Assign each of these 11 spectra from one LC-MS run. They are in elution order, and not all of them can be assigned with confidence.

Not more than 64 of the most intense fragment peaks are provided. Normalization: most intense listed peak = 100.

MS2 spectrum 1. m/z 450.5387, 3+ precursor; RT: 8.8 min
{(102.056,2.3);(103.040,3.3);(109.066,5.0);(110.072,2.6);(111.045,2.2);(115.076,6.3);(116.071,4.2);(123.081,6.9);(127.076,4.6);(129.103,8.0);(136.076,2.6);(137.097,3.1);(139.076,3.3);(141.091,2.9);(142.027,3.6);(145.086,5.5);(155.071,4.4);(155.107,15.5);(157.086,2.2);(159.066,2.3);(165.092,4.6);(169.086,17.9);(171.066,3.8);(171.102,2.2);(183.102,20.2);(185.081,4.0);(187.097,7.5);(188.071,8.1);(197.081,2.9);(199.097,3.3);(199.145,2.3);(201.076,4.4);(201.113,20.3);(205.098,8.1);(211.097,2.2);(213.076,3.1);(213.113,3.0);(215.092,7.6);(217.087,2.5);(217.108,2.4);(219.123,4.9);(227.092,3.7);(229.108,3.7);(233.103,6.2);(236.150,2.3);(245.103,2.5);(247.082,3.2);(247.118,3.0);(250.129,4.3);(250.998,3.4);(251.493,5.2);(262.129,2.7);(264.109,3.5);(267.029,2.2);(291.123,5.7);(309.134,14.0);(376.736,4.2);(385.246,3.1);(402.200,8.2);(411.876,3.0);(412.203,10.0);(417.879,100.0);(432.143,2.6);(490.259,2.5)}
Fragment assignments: none made
Top hit: not identified

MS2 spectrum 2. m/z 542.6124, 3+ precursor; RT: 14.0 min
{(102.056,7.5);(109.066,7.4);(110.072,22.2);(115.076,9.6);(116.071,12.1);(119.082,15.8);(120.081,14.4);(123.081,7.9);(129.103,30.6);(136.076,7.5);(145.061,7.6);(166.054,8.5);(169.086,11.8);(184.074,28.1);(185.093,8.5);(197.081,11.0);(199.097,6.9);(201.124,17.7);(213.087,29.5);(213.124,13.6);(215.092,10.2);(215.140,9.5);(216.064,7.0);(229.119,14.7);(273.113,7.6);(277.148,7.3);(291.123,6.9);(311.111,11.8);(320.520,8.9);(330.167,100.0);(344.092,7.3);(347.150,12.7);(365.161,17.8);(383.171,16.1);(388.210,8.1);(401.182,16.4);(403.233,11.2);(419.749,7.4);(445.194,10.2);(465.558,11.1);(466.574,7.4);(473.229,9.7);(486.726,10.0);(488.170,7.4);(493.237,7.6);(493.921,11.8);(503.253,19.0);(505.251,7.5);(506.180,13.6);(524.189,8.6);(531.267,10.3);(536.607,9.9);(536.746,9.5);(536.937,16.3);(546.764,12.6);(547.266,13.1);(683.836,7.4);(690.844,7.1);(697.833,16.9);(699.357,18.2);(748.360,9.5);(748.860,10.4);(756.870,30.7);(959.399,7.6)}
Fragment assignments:
110.072,immonium H
119.082,y1
120.081,immonium F
201.124,a2
229.119,b2
466.574,y12^3
536.607,parent-H2O^3
536.746,b9^2
536.937,parent-NH3^3
690.844,y12-NH3^2
697.833,b12^2
699.357,y12^2
748.360,y13-NH3^2
748.860,y13-NH3^2 13C
756.870,y13^2
Top hit: IDNHRSFSDKHGLT-(amid)
Match confidence: 90%
Runners-up: none in contention
Modifications: amidation on the C-terminus; Elemental formula: C69H108N24O22; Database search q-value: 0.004

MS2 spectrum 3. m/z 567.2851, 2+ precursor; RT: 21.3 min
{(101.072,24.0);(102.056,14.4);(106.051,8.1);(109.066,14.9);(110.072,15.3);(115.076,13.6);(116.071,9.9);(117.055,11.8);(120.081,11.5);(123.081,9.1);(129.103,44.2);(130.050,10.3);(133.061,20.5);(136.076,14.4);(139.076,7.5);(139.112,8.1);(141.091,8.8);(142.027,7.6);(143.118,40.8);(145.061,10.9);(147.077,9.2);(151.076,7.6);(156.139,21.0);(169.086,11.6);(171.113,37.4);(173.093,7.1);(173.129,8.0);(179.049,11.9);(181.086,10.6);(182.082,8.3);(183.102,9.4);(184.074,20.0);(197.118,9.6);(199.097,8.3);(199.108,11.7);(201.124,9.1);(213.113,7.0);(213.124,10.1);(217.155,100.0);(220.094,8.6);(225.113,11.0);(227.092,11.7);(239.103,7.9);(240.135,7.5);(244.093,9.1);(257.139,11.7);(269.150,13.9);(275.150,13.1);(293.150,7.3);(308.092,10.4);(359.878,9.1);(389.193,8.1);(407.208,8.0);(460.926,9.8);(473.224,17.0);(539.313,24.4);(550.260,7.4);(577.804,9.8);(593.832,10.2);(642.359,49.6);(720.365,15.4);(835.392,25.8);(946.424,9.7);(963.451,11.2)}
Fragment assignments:
101.072,immonium Q
133.061,y1
143.118,a2
171.113,b2
220.094,y2
473.224,y9-H2O^2
550.260,y5
720.365,y7
835.392,y8
946.424,y9-NH3
963.451,y9
Top hit: GLQDGLRSSSN
Match confidence: 98%
Runners-up: none in contention
Modifications: none; Elemental formula: C44H76N16O19; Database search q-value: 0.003

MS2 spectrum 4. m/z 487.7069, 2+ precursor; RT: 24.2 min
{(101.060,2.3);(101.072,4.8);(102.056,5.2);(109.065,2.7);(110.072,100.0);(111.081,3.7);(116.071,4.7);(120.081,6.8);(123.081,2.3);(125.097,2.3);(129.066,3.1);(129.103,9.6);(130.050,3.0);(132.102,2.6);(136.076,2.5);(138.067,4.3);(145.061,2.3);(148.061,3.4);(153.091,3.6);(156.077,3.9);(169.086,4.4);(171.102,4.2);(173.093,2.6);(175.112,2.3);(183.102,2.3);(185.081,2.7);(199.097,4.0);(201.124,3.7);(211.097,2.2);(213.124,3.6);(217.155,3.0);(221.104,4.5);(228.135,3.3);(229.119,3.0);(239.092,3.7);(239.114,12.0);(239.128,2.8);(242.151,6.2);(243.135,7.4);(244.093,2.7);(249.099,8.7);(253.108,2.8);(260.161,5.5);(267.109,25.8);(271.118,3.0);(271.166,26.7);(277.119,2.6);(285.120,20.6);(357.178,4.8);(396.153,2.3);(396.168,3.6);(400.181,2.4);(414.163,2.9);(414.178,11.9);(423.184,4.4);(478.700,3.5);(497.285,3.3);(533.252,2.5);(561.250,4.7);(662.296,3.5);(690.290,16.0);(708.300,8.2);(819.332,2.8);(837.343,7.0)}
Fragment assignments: none made
Top hit: no peptide assigned

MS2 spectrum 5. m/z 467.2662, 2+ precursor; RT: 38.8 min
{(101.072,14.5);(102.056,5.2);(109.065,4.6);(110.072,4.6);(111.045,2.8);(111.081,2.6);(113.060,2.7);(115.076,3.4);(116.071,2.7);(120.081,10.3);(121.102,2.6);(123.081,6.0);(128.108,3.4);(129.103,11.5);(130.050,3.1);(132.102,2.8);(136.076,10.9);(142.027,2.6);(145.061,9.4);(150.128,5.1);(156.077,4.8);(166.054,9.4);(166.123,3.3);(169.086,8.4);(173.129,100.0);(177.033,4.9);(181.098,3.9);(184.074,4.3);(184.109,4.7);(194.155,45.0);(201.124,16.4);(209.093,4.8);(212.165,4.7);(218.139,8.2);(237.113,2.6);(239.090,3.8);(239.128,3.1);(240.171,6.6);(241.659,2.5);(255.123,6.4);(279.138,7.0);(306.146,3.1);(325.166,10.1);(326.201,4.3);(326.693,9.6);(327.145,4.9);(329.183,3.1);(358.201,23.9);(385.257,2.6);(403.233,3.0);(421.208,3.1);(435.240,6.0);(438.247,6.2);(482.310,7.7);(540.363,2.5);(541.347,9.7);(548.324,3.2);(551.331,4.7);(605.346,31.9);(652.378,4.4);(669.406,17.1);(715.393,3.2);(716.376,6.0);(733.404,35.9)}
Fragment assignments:
101.072,immonium Q
102.056,y1-CH4SO
166.054,y1
173.129,a2
201.124,b2
279.138,y2
329.183,b3
435.240,y3
541.347,y5-CH4SO
548.324,y4
605.346,y5
669.406,y6-CH4SO
716.376,y6-NH3
733.404,y6
Top hit: SIQGLRIM(ox)
Match confidence: 98%
Runners-up: none in contention
Modifications: oxidation on M8; Elemental formula: C39H72N12O12S; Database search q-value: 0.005

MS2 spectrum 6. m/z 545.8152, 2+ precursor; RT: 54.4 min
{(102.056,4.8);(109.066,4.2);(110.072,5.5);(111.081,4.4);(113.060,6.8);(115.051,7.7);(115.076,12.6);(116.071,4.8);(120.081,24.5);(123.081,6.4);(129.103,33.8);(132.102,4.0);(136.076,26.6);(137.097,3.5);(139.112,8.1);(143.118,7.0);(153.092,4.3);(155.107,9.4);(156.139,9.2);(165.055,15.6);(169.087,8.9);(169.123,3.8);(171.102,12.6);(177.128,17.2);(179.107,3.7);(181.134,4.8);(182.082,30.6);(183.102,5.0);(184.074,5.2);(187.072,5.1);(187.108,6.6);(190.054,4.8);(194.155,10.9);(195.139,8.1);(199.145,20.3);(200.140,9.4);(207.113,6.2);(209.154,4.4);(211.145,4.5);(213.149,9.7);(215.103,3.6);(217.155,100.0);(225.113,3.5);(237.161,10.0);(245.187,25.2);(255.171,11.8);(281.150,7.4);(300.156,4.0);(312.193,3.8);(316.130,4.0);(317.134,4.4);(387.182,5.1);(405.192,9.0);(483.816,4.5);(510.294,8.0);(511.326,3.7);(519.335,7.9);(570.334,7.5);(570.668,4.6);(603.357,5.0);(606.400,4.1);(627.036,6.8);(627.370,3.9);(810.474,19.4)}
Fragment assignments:
136.076,immonium Y
182.082,y1
200.140,b2
281.150,y2
510.294,y9^2
511.326,b5
606.400,b6-H2O
810.474,b8
Top hit: AKTPLIADVY
Match confidence: 90%
Runners-up: none in contention
Modifications: none; Elemental formula: C51H83N11O15; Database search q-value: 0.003

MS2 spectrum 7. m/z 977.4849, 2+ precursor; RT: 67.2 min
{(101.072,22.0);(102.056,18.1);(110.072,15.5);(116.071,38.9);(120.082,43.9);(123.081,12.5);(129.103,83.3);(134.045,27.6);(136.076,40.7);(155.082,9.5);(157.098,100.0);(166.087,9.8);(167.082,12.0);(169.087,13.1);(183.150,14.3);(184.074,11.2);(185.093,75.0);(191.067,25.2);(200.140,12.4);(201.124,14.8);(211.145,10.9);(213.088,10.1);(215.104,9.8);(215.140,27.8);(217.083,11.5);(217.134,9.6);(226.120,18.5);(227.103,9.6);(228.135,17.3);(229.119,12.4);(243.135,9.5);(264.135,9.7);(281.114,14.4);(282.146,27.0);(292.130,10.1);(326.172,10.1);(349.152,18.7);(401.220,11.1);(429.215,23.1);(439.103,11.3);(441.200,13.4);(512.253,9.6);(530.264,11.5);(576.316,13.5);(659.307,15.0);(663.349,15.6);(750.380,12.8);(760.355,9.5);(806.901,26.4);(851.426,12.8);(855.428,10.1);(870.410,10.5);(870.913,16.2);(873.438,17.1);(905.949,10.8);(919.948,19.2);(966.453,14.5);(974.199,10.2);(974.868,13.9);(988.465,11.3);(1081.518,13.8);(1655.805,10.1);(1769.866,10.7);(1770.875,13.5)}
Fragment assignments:
101.072,immonium Q
102.056,immonium E
116.071,y1
120.082,immonium F
136.076,immonium Y
157.098,a2
167.082,b2-H2O
185.093,b2
200.140,int. QV-CO
201.124,int. LD-CO
215.140,y2
217.083,int. DT
228.135,int. QV
229.119,int. LD
264.135,b3-H2O
282.146,b3
292.130,int. YQ
326.172,y3-NH3
349.152,int. GYQ
401.220,a4
429.215,b4
512.253,b5-H2O
530.264,b5
659.307,b6
760.355,b7
855.428,b8-H2O
870.410,b16^2
870.913,b16^2 13C
873.438,b8
919.948,b17^2
988.465,b9
1081.518,y10
1769.866,y16
1770.875,y16 13C
Top hit: SPPFTETLDTSSKGYQVP
Match confidence: 99%
Runners-up: none in contention
Modifications: none; Elemental formula: C87H132N20O31; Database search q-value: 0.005

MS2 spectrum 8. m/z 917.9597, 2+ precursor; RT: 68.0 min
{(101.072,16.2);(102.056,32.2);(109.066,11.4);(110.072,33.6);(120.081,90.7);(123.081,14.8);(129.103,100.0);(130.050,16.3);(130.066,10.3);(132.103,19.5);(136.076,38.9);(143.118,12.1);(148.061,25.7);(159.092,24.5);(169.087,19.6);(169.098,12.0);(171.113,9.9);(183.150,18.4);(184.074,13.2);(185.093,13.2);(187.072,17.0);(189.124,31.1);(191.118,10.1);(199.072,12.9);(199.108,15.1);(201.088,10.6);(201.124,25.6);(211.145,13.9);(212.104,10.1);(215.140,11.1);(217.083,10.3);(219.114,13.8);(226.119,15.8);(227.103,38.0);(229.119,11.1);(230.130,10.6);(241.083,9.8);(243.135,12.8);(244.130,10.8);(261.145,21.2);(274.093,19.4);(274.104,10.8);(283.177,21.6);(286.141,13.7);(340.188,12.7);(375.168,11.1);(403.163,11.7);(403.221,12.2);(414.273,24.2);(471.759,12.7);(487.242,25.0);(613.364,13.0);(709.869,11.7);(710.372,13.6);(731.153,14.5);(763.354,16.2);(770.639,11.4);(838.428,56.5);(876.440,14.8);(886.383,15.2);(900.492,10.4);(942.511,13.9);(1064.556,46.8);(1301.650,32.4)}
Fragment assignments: none made
Top hit: no confident match

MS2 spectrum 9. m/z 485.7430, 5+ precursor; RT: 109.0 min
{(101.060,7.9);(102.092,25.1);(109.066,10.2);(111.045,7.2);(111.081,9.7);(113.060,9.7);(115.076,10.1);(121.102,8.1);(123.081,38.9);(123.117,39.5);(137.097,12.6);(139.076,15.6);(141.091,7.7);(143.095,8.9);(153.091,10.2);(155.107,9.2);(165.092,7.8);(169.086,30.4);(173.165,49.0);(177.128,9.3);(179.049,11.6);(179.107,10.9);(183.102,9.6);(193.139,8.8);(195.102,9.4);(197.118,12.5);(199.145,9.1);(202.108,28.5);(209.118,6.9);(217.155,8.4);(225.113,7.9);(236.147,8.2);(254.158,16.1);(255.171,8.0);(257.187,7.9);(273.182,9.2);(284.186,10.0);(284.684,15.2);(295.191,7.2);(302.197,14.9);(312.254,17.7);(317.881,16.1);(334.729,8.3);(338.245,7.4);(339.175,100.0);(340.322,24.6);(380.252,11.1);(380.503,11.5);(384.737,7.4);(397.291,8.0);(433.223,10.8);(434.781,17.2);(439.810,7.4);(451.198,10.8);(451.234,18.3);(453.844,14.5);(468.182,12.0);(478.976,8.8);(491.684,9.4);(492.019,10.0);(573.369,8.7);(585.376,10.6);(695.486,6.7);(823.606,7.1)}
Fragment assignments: none made
Top hit: no confident match

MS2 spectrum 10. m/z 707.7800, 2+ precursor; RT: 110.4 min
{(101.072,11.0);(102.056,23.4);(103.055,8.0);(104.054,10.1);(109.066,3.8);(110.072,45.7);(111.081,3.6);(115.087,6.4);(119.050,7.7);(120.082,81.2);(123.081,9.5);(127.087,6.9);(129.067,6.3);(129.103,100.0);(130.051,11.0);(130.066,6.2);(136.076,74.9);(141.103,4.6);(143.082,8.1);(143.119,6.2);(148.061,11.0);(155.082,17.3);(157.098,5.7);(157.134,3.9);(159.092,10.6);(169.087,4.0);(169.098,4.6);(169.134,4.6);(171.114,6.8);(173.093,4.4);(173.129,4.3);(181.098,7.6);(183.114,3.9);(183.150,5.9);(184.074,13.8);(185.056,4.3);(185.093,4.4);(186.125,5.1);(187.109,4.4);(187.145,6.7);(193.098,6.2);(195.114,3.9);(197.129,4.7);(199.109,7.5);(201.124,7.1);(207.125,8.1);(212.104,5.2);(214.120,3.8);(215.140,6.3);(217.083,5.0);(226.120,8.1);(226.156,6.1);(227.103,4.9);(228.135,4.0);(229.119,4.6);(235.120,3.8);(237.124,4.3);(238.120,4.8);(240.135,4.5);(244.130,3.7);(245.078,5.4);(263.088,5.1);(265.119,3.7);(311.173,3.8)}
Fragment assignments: none made
Top hit: not identified

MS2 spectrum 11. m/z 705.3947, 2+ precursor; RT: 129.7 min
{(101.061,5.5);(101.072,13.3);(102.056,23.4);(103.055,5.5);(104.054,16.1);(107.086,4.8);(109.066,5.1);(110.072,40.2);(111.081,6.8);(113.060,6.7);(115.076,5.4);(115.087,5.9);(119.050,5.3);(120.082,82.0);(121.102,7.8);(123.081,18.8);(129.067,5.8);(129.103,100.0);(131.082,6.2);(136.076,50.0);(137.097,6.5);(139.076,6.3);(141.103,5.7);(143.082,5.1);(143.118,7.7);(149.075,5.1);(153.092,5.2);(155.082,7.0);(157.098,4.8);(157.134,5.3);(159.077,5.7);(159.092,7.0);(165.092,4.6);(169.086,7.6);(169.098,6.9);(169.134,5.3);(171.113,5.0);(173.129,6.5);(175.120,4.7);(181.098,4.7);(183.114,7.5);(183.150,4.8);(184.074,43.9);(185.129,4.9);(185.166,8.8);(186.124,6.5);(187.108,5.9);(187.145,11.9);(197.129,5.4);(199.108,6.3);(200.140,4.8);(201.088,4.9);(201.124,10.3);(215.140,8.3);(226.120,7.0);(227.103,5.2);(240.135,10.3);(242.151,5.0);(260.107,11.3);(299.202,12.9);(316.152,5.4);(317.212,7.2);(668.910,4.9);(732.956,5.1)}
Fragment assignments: none made
Top hit: unassigned

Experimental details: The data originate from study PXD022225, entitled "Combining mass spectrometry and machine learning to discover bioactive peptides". The sample material stems from Mus musculus. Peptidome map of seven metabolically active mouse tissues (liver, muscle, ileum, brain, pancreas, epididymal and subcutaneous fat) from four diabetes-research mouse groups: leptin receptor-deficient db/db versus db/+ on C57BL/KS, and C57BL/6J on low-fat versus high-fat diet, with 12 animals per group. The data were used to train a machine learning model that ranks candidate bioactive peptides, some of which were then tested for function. The sample: material: brain; strain: C57BL/KS; genotype: Lepr db/+; health: lean control; time: age 15 weeks. Protease treatment was omitted before the peptides were measured. Acquired with HCD fragmentation.